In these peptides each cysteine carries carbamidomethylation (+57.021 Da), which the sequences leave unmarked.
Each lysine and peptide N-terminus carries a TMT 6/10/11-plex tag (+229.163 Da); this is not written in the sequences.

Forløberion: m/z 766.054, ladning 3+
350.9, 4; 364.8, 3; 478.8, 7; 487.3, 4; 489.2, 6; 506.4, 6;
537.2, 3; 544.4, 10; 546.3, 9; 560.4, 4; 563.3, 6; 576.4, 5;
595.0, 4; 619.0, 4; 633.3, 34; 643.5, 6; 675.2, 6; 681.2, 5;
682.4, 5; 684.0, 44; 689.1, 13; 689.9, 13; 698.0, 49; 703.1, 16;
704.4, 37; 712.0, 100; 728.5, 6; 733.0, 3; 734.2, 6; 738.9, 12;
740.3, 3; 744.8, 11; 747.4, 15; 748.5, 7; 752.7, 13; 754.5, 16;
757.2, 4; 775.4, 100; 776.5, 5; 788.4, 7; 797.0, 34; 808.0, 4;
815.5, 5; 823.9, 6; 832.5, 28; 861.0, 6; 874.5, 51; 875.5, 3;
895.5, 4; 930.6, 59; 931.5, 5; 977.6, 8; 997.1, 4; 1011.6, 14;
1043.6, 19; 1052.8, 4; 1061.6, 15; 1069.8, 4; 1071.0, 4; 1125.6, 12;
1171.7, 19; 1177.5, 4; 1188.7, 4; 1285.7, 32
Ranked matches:
* LSGGPSSDLQNHVAAGSGQER (99%)
Modifications: only the fixed ones | Calculated monoisotopic mass: 2295.1406 Da | Matched intensity: 75% | Cleavages seen: 17 of 20 | Measured neutral mass: 2295.140 Da | Residues whose order the peaks leave open: S2-G3, P5-S6, G18-Q19
Peak labels: 489.2 [y_4+]; 576.4 [y_5+]; 633.3 [y_6+]; 704.4 [y_7+]; 775.4 [y_8+]; 874.5 [y_9+]; 1011.6 [y_10+]; 506.4 [y_10++]; 1125.6 [y_11+]; 563.3 [y_11++]; 684.0 [y_13++]; 977.6 [y_20++]; 487.3 [b_3+]; 544.4 [b_4+]; 728.5 [b_6+]; 815.5 [b_7+]; 930.6 [b_8+]; 1043.6 [b_9+]; 1171.7 [b_10+]; 1285.7 [b_11+]; 643.5 [b_11++]; 712.0 [b_12++]; 797.0 [b_14++]; 832.5 [b_15++]; 861.0 [b_16++]; 997.1 [b_19++]; 1061.6 [b_20++]; 703.1 [b_12-H2O++]; 752.7 [b_13-H2O++]; 895.5 [b_17-H2O++]; 776.5 [y_8+ isotope]; 875.5 [y_9+ isotope]; 931.5 [b_8+ isotope]

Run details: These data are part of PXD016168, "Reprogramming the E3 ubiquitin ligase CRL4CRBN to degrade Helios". This sample is of Homo sapiens origin. Sample details: run type: fraction series; strain: Jurkat; material: cells; health: T-cell acute lymphoblastic leukemia cell line; time: 4 hours; tmt channels: vehicle (DMSO) x3, ALV1 1 µM, ALV2 1 µM; fraction: 23. The proteins were cleaved with trypsin. Spectra were acquired by CID fragmentation; the instrument was Orbitrap Fusion Lumos. Low-resolution MS/MS; allow 0.5 m/z on fragment masses.